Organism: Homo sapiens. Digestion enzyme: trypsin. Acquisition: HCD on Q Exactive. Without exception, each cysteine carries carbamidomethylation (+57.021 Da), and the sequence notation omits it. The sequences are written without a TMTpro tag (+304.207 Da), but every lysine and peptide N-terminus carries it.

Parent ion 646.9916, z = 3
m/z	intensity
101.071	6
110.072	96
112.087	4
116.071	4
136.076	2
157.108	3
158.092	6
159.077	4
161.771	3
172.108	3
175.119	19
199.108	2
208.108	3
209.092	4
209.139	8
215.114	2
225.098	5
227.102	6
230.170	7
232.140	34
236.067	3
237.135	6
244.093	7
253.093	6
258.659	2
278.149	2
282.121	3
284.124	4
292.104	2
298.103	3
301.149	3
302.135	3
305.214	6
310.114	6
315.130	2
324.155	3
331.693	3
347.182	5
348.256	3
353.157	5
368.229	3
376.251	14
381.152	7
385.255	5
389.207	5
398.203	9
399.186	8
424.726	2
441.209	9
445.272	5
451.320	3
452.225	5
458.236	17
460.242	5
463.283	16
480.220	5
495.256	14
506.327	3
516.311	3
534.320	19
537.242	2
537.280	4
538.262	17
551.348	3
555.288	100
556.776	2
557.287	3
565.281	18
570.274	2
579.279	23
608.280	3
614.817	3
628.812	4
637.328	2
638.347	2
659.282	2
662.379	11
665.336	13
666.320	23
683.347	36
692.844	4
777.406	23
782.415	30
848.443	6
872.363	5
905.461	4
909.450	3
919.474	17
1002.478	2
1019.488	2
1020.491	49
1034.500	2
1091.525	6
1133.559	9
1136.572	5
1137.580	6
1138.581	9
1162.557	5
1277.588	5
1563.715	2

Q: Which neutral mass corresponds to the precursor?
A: Computed: 1937.953 Da. Method: (m/z − 1.00728) × 3.

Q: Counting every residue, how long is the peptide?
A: 16 amino acid residues.

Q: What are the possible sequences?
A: ASAQDAGDHVQPPEGR
Probability: 99%

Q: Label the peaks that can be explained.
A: 555.29 (y5); 110.07 (Imm-H); 1020.49 (b8); 683.35 (y6); 232.14 (y2); 782.42 (y7); 579.28 (b9^2); 777.41 (b5); 666.32 (y6-NH3); 175.12 (y1); 534.32 (b3); 919.47 (y8); 538.26 (y5-NH3); 458.24 (y4); 463.28 (b2); 376.25 (b1); 665.34 (y6-H2O); 662.38 (b4); 441.21 (y4-NH3); 209.14 (int(HV-CO)); 381.15 (int(AGDH)); 244.09 (int(QD)); 227.10 (int(PE)); 237.14 (int(HV)); 1091.53 (y10); 848.44 (b6); 101.07 (Imm-Q); 253.09 (int(DH)); 158.09 (y1-NH3); 305.21 (cleaved tag); 310.11 (int(GDH)); 1162.56 (y11); 445.27 (b2-H2O); 460.24 (y8^2); 225.10 (int(DH-CO)); 480.22 (int(DHVQ)); 1277.59 (y12); 628.81 (b10^2); 905.46 (b7); 209.09 (int(PE-H2O)); 692.84 (b11^2); 159.08 (int(SA)); 284.12 (int(PEG)); 112.09 (Imm-R-NH3); 537.28 (y5-H2O); 324.16 (int(PPE)); 506.33 (a3); 348.26 (a1); 516.31 (b3-H2O); 157.11 (y1-H2O); 1034.50 (y9); 1563.72 (y15); 215.11 (y2-NH3); 570.27 (b9-H2O^2); 1002.48 (b8-H2O); 278.15 (y5^2); 199.11 (int(PE-CO)); 315.13 (int(AQD))

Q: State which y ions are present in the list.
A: y1, y2, y4, y5, y6, y7, y8, y9, y10, y11, y12 and y15.

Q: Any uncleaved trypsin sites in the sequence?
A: Missed cleavages: none.